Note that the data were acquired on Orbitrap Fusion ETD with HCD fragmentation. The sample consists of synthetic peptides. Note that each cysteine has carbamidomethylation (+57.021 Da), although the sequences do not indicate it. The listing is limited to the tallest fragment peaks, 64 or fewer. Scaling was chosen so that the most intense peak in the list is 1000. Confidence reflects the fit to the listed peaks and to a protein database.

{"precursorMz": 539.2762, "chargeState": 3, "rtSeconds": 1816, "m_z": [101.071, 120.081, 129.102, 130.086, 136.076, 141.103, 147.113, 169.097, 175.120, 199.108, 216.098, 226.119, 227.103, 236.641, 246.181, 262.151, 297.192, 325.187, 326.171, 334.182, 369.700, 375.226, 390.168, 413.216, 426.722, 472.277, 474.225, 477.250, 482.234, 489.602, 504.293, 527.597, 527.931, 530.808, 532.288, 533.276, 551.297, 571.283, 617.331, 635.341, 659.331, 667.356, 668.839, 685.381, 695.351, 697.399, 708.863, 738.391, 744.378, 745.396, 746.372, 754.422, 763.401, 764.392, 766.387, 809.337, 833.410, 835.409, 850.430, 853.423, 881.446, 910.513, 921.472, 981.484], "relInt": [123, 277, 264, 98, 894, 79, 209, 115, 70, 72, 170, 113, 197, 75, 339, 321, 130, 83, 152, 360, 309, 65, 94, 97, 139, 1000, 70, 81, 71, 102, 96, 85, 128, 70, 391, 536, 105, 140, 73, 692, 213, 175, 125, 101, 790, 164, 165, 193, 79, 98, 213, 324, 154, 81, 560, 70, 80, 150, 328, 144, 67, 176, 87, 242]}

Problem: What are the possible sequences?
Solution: LRDFYASQYPEVK
Assignment confidence: almost certain

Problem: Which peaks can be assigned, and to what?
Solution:
* 472.277 = y4
* 136.076 = imm. Y
* 695.351 = b5
* 635.341 = y5
* 766.387 = b6
* 533.276 = prec-H2O(3+)
* 532.288 = b4
* 246.181 = y2
* 850.430 = y7
* 120.081 = imm. F
* 129.102 = y1-H2O
* 981.484 = b8
* 746.372 = y6-NH3
* 147.113 = y1
* 227.103 = int. PE
* 738.391 = a6
* 667.356 = a5
* 216.098 = int. SQ
* 763.401 = y6
* 326.171 = int. PEV
* 835.409 = b7-H2O
* 853.423 = b7
* 101.071 = imm. Q
* 130.086 = y1-NH3
* 745.396 = y6-H2O
* 504.293 = a4
* 390.168 = int. YPE
* 921.472 = y8
* 764.392 = y6+i
* 833.410 = y7-NH3
* 236.641 = y4(2+)
* 617.331 = y5-H2O
* 199.108 = int. PE-CO
* 482.234 = b8-H2O(2+)
* 375.226 = y3